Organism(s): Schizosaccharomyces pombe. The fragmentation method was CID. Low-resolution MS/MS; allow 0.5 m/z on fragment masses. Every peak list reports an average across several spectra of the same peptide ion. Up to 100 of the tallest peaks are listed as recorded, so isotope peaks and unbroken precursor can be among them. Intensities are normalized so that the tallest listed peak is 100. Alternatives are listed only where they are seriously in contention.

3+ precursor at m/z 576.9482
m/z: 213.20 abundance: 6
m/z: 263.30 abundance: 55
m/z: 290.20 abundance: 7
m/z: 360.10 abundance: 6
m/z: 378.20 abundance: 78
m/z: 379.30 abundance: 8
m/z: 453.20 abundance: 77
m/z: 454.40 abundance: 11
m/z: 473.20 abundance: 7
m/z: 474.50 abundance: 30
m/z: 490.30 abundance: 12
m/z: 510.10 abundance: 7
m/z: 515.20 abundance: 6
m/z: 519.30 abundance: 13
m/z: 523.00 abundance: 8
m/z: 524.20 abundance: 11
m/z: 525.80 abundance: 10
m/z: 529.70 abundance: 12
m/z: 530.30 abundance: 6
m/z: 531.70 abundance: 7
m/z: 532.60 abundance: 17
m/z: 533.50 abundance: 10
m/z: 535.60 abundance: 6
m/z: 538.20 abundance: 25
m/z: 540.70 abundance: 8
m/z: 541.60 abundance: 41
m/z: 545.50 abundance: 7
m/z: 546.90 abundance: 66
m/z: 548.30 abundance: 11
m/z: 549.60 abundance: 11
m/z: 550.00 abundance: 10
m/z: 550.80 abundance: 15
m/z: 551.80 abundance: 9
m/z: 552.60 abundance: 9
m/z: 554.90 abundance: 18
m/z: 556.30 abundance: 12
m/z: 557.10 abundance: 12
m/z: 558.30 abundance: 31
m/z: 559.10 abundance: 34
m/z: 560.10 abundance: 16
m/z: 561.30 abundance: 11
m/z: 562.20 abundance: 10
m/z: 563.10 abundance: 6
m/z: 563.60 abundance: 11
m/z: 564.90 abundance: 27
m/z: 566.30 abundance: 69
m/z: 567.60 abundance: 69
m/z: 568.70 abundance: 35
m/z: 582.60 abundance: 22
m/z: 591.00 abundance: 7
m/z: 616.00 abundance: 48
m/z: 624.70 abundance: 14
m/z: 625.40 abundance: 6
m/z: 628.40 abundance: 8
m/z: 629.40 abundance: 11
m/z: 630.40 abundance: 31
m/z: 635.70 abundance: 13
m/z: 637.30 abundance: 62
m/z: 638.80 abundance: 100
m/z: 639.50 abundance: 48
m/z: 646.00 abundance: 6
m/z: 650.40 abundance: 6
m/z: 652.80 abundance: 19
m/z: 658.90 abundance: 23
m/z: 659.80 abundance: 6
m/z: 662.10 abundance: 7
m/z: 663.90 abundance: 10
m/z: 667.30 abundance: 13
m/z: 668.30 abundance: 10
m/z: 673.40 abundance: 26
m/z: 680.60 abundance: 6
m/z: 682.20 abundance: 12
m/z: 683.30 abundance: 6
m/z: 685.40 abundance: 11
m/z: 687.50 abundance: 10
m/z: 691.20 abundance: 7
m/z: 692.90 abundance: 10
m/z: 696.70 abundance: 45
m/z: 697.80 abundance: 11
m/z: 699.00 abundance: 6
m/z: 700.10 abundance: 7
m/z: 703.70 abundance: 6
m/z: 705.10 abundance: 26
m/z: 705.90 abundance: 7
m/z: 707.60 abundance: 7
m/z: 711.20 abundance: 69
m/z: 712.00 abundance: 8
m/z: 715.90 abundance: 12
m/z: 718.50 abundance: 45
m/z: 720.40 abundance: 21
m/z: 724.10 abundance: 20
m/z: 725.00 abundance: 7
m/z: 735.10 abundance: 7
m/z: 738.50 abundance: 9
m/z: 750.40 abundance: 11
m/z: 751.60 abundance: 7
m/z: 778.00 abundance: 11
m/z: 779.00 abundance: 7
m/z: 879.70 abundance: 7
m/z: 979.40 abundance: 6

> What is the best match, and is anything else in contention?
GNHNINAEEIALYDR, probability 99%

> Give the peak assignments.
y2 = 290.20, y3 = 453.20, y3 iso1 = 454.40, b9++ = 490.30, b10++ = 546.90, y4-H2O = 548.30, y14+++ = 558.30, y4 = 566.30, b11++ = 582.60, y5 = 637.30, b12++ = 638.80, b6 = 650.40, y12++ = 711.20, b13++ = 720.40, y6 = 750.40, b14++ = 778.00, b9 = 979.40

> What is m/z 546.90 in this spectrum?
The peak at m/z 546.90 is the ion b10++, which here means the first 10 residues (GNHNINAEEI), charge 2+.

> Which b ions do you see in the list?
b6, b9, b10, b11, b12, b13 and b14.